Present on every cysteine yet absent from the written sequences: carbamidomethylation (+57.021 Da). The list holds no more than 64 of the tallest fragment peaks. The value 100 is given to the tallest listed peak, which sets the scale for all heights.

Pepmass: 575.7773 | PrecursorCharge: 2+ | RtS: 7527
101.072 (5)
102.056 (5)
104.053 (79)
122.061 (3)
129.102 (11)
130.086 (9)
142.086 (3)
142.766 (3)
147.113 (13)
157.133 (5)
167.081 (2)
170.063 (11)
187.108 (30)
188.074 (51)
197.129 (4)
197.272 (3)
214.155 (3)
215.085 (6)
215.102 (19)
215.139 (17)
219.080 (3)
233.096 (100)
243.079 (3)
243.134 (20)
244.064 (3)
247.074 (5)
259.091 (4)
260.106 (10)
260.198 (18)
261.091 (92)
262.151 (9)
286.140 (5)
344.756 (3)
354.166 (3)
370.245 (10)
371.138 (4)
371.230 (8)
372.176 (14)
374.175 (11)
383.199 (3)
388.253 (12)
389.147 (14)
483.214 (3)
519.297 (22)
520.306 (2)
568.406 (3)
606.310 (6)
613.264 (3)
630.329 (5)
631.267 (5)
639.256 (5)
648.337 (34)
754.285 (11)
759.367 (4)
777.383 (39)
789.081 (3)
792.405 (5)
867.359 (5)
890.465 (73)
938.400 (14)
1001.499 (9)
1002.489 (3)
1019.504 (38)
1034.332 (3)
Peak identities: 101.072: Q immonium, 102.056: E immonium, 104.053: M immonium, 129.102: y1-H2O, 130.086: y1-NH3, 147.113: y1, 215.139: int EI-CO, 233.096: a2, 243.079: b2-H2O, 243.134: int EI, 259.091: int Q(+0.98)E, 260.106: int MQ, 260.198: y2, 261.091: b2, 354.166: int EIQ(+0.98)-H2O, 370.245: y3-H2O, 371.138: int EMQ-H2O, 371.230: y3-NH3, 372.176: int EIQ(+0.98), 374.175: b3, 388.253: y3, 389.147: int EMQ, 519.297: y4, 630.329: y5-H2O, 648.337: y5, 759.367: y6-H2O, 777.383: y6, 890.465: y7, 1001.499: y8-H2O, 1002.489: y8-NH3, 1019.504: y8
Best hit: MEIQ(+0.98)EMQLK - 50%; or MELQ(+0.98)EMQLK - 50%
Leucine and isoleucine cannot be told apart here.
Neutral mass: 1149.540 Da

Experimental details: Species sampled: Homo sapiens. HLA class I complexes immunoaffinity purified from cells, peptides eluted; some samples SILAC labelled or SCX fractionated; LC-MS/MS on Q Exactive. Fragment ions were generated by HCD.